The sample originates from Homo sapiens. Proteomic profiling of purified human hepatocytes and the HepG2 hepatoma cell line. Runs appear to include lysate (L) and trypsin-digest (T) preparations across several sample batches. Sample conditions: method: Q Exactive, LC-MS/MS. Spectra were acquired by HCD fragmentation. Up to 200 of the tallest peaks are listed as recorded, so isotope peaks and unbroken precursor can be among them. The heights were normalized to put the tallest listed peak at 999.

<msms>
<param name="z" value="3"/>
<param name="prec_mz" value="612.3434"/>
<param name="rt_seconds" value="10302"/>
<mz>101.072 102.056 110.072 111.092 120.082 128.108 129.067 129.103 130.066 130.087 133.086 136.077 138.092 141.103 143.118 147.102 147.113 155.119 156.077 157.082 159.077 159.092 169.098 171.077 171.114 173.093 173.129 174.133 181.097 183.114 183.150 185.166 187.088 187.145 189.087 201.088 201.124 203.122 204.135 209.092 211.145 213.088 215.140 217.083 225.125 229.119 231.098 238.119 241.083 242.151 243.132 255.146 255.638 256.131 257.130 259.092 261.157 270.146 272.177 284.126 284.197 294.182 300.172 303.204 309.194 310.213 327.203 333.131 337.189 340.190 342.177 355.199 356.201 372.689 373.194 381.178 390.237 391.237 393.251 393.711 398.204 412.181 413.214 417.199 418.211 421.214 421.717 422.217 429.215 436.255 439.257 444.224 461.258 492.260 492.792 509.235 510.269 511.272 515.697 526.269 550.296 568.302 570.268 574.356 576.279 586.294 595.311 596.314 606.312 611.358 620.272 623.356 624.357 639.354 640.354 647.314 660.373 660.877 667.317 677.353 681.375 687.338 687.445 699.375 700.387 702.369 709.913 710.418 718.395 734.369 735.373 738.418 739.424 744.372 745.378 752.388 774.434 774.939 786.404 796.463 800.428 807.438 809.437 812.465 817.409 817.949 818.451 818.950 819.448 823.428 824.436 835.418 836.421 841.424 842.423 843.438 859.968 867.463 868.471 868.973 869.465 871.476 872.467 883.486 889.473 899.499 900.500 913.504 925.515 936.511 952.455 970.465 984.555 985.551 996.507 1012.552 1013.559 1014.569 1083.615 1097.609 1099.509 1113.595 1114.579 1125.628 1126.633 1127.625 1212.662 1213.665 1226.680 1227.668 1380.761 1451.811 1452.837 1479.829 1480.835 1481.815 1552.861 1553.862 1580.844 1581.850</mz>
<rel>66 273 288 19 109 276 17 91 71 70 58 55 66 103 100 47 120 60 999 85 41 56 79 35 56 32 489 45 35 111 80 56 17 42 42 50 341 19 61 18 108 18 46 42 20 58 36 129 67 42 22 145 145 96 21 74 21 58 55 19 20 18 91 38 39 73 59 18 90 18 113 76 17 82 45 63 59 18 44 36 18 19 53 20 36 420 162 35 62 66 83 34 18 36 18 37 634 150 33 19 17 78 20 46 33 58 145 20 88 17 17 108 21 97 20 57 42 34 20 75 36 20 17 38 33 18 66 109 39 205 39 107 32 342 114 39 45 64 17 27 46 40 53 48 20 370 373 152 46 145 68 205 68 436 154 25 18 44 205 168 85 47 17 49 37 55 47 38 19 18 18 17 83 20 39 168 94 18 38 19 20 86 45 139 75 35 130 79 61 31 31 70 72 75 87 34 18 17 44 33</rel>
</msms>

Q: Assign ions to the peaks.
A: 156.077 = y1+ +H, 255.146 = y2+ +V, 342.177 = y3+ +S, 413.214 = y4+ +A, 510.269 = y5+ +P, 255.638 = y5++, 623.356 = y6+ +L, 752.388 = y7+ +E, 823.428 = y8+ +A, 936.511 = y9+ +L, 660.373 = y12++ +NRL, 709.913 = y13++ +V, 774.434 = y14++ +E, 817.949 = y15++ +S, 868.471 = y16++ +T, 201.124 = b2+ +VT, 417.199 = b4+ +SE, 786.404 = b7+ +VNR, 393.711 = b7++, 899.499 = b8+ +L, 1083.615 = b10+ +LA, 1212.662 = b11+ +E, 492.260 = y5-H2O+, 809.437 = y15-NH3++, 859.968 = y16-NH3++, 183.114 = b2-H2O+, 270.146 = b3-H2O+, 738.418 = b14-H2O++, 173.129 = a2+, 141.103 = int. PA-CO, 159.077 = int. AS, 169.098 = int. PA, 171.077 = int. TS-H2O, 173.093 = int. AE-CO, 183.150 = int. LP-CO, 189.087 = int. TS, 201.088 = int. AE, 211.145 = int. LP, 215.140 = int. EL-CO, 217.083 = int. SE, 225.125 = int. EL-H2O, 229.119 = int. EV, 238.119 = int. PAS-H2O, 243.132 = int. EL, 256.131 = int. PAS, 340.190 = int. ELP, 355.199 = int. PASV, 102.056 = immonium E, 110.072 = immonium H, 157.082 = y1+ isotope, 174.133 = a2+ isotope, 356.201 = int. PASV isotope, 511.272 = y5+ isotope, 624.357 = y6+ isotope, 660.877 = y12++ isotope, 710.418 = y13++ isotope, 774.939 = y14++ isotope, 818.451 = y15++ isotope, 818.950 = y15++ 2nd isotope, 819.448 = y15++ 3rd isotope, 824.436 = y8+ isotope, 868.973 = y16++ isotope, 900.500 = b8+ isotope, 1213.665 = b11+ isotope

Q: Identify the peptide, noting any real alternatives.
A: VTSEVNRLLAELPASVH, 0.99